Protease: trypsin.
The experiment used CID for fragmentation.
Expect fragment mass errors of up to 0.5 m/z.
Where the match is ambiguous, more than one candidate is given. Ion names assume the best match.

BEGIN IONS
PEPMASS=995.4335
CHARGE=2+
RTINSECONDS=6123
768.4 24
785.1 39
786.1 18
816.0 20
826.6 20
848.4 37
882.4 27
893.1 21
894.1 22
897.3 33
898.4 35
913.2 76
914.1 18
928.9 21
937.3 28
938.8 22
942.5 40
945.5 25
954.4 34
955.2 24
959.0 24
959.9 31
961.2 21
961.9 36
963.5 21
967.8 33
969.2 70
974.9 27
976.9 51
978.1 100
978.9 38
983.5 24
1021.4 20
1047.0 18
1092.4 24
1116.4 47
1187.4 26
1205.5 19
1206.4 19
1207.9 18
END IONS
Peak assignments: 969.2 is y8, 1116.4 is y9, 785.1 is y6, 898.4 is y7, 959.9 is y16²⁺, 1187.4 is y10, 1092.4 is b10, 1021.4 is b9, 1205.5 is b11, 786.1 is y6 isotope
Possible peptides:
1. ADC[Carbamidomethyl]LDDLAFAIM[Oxidation]QEM[Oxidation]SK [90%]
Elemental formula: C82H132N20O31S3
Mass error: -0.3 ppm
Precursor neutral mass: 1988.852 Da
Residues whose order the peaks leave open: D2-L7, M12-K17